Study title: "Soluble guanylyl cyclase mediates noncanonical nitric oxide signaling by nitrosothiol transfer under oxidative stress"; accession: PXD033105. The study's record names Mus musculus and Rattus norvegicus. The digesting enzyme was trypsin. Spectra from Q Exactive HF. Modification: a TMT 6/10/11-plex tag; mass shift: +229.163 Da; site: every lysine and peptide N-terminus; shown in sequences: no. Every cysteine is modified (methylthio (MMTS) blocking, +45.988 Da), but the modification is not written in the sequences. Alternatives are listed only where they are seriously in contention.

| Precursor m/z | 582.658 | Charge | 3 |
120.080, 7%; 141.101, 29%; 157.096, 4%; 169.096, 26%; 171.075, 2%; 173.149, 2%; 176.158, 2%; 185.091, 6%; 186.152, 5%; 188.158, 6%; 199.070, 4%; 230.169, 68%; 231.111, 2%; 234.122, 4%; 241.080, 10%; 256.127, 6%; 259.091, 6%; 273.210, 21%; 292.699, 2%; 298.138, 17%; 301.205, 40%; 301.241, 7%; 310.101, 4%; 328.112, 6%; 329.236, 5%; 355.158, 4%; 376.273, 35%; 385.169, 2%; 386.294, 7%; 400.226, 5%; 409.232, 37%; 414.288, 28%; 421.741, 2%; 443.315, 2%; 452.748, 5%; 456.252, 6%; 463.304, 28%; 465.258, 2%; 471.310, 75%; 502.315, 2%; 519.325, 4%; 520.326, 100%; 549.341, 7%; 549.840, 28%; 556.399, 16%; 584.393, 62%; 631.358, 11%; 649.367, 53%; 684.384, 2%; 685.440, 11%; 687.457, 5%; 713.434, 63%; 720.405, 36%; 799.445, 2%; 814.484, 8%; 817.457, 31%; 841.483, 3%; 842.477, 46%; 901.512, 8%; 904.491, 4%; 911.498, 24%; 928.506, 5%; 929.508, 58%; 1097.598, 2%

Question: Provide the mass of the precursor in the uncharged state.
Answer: With 1.00728 as the proton mass, (m/z − 1.00728) × 3 = 1744.952 Da.

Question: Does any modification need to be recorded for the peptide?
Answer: Negative.

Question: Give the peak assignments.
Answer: 376.273 -> y1 | 463.304 -> y2 | 520.326 -> y3 | 649.367 -> y4 | 720.405 -> y5 | 817.457 -> y6 | 409.232 -> y6^2 | 904.491 -> y7 | 452.748 -> y7^2 | 301.205 -> b1 | 414.288 -> b2 | 471.310 -> b3 | 584.393 -> b4 | 713.434 -> b5 | 842.477 -> b6 | 929.508 -> b7 | 1097.598 -> b9 | 502.315 -> y3-18 | 631.358 -> y4-18 | 799.445 -> y6-18 | 400.226 -> y6-18^2 | 911.498 -> b7-18 | 273.210 -> a1 | 386.294 -> a2 | 443.315 -> a3 | 556.399 -> a4 | 685.440 -> a5 | 814.484 -> a6 | 901.512 -> a7 | 141.101 -> internal-PA-28 | 157.096 -> internal-SP-28 | 169.096 -> internal-PA | 185.091 -> internal-SP | 241.080 -> internal-EE-18 | 256.127 -> internal-SPA | 259.091 -> internal-EE | 298.138 -> internal-PAE | 355.158 -> internal-PAEG | 385.169 -> internal-ESPA | 230.169 -> cleaved tag

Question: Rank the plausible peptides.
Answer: ALGLEESPAEGSK (very strong)

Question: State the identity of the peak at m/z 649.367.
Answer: The peak at m/z 649.367 is the ion y4, which here means the last 4 residues (EGSK), charge 1+.

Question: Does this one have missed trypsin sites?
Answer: No.

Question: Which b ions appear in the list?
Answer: b1, b2, b3, b4, b5, b6, b7 and b9.